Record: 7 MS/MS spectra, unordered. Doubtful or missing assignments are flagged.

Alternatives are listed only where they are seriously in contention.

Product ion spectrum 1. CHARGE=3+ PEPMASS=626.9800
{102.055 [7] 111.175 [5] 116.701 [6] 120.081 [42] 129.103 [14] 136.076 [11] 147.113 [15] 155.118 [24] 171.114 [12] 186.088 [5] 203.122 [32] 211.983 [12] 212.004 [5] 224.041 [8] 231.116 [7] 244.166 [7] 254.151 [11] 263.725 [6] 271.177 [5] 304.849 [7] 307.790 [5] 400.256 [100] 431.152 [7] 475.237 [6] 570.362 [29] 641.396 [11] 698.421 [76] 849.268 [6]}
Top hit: VMEDGFSTSGGLGAGLPGVK, probability 0.90
Explained intensity: 75%
From protein: Serine/threonine-protein kinase RsbT (rsbT, P42411)
Residues: 89-108
Observed mass: 1877.918 Da
Identified fragments:
| m/z | ion |
|---|---|
| 102.06 | imm E |
| 120.08 | imm F |
| 129.10 | y1-H2O |
| 147.11 | y1 |
| 171.11 | int(GL) |
| 186.09 | int(GAG) |
| 203.12 | a2 |
| 231.12 | b2 |
| 254.15 | int(PGV) |
| 400.26 | y4 |
| 570.36 | y6 |
| 641.40 | y7 |
| 698.42 | y8 |

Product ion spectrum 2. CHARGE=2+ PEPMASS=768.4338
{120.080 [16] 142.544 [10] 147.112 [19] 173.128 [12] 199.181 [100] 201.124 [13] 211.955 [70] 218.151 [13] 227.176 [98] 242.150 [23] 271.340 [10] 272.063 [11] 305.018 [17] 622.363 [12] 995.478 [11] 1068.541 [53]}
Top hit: IIIQGFGNAGSFLAK, probability 0.90
Explained intensity: 71%
From protein: Catabolic NAD-specific glutamate dehydrogenase RocG (rocG, P39633)
Residues: 224-238
Observed mass: 1534.853 Da
Identified fragments:
| m/z | ion |
|---|---|
| 120.08 | imm F |
| 147.11 | y1 |
| 199.18 | a2 |
| 201.12 | y2-NH3 |
| 218.15 | y2 |
| 227.18 | b2 |
| 242.15 | int(IQ) |
| 622.36 | y6 |
| 1068.54 | y11 |

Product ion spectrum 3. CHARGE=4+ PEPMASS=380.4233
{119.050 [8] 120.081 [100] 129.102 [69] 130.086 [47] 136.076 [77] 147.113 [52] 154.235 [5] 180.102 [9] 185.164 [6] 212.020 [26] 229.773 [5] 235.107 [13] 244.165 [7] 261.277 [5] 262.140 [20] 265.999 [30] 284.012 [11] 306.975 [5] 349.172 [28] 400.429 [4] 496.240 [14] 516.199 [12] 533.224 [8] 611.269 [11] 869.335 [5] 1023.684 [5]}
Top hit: TDREDKYDFSDK, probability 0.90
Explained intensity: 74%
From protein: L-cystine-binding protein TcyA (tcyA, P42199)
Residues: 116-127
Observed mass: 1517.664 Da
Identified fragments:
| m/z | ion |
|---|---|
| 120.08 | imm F |
| 129.10 | y1-H2O |
| 130.09 | y1-NH3 |
| 136.08 | imm Y |
| 147.11 | y1 |
| 235.11 | int(FS) |
| 262.14 | y2 |
| 349.17 | y3 |
| 496.24 | y4 |
| 611.27 | y5 |

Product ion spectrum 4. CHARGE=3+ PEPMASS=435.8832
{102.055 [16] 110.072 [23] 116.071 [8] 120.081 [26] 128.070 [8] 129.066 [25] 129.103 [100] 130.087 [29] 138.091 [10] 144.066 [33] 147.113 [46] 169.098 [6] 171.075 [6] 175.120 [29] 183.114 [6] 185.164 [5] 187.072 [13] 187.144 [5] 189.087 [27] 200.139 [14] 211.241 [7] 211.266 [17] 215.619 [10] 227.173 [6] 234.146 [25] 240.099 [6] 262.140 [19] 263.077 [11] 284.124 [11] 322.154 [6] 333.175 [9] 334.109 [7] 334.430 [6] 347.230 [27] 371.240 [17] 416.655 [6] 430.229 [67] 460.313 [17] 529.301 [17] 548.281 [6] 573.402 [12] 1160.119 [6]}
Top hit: DTM[Oxidation]GEVKVPADK, probability 0.90
Explained intensity: 48%
From protein: Fumarate hydratase class II (fumC, P07343)
Residues: 8-19
Observed mass: 1304.628 Da
Identified fragments:
| m/z | ion |
|---|---|
| 102.06 | imm E |
| 129.10 | y1-H2O |
| 130.09 | y1-NH3 |
| 147.11 | y1 |
| 189.09 | a2 |
| 215.62 | y4^2 |
| 262.14 | y2 |
| 284.12 | int(PAD) |
| 333.18 | y3 |
| 334.11 | int(M[Oxidation]GE) |
| 430.23 | y4 |
| 529.30 | y5 |

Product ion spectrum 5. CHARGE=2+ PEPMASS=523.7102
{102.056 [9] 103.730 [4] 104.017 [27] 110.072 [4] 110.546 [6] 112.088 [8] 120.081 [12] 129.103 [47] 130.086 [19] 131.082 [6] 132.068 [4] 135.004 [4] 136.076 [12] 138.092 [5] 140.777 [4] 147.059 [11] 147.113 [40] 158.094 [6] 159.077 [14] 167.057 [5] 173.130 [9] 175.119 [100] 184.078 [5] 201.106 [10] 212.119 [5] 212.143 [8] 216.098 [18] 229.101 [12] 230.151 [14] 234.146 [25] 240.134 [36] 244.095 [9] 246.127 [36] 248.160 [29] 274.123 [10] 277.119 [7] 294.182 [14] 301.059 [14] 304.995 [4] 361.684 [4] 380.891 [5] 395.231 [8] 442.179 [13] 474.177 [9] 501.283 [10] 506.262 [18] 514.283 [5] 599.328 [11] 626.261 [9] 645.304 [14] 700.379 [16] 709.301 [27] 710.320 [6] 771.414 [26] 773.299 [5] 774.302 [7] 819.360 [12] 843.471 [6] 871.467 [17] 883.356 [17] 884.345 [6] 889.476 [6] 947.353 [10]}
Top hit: VC[+71.0371]M[+15.9949]M[+15.9949]NMSK, probability 0.55; or VC[+71.0371]M[+15.9949]MNM[+15.9949]SK, probability 0.35
From protein: Aspartate ammonia-lyase (ansB, P26899)
Residues: 286-293
Observed mass: 1045.406 Da
Identified fragments (best match):
| m/z | ion |
|---|---|
| 129.10 | y1-H2O |
| 130.09 | y1-NH3 |
| 147.11 | y1 |
| 234.15 | y2 |
| 246.13 | a2 |
| 274.12 | b2 |
| 442.18 | y7-CH4SO^2 |
| 474.18 | y7^2 |
| 626.26 | y5 |
| 709.30 | y6-CH4SO |
| 773.30 | y6 |
| 947.35 | y7 |

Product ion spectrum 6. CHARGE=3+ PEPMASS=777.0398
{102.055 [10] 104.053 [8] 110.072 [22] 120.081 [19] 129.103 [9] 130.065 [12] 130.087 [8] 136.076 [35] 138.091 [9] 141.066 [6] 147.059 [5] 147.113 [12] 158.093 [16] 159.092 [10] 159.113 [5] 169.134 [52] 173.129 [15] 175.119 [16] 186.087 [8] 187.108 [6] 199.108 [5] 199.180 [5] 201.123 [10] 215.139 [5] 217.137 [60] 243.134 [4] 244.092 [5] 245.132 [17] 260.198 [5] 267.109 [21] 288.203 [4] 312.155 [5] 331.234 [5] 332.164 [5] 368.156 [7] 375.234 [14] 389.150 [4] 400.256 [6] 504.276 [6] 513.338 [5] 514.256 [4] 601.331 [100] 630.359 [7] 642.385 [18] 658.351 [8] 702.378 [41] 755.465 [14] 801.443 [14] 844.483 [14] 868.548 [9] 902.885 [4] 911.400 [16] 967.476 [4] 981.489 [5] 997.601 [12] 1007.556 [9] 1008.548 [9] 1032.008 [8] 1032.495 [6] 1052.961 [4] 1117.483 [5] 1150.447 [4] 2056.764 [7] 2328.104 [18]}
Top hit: HETPEINGISHFLEHM[Oxidation]FFK, probability 0.60; or something else, probability 0.40
Observed mass: 2328.098 Da
Identified fragments:
| m/z | ion |
|---|---|
| 102.06 | imm E |
| 104.05 | imm M |
| 110.07 | imm H |
| 120.08 | imm F |
| 129.10 | y1-H2O |
| 130.09 | y1-NH3 |
| 147.11 | y1 |
| 267.11 | b2 |
| 368.16 | b3 |
| 967.48 | y7 |
| 981.49 | y16^2 |
| 1032.01 | y17^2 |

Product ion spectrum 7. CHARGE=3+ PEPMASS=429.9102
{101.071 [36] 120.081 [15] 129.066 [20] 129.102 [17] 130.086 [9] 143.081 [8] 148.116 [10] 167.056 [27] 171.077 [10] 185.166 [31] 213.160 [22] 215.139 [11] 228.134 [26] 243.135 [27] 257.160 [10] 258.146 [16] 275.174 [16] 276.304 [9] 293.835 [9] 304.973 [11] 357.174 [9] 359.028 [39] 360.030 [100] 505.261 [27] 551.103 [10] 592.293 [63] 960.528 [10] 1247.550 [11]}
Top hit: GAVLELISTEQK, probability 0.90
Explained intensity: 39%
From protein: Chromosome partition protein Smc (smc, P51834)
Residues: 522-533
Observed mass: 1286.709 Da
Identified fragments:
| m/z | ion |
|---|---|
| 101.07 | a2 |
| 129.07 | b2 |
| 129.10 | y1-H2O |
| 130.09 | y1-NH3 |
| 228.13 | b3 |
| 257.16 | y2-H2O |
| 258.15 | y2-NH3 |
| 275.17 | y2 |
| 505.26 | y4 |
| 592.29 | y5 |

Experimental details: The origin of the sample is Bacillus subtilis subsp. subtilis str. 168. Digestion was done with trypsin. These spectra were measured on Q Exactive.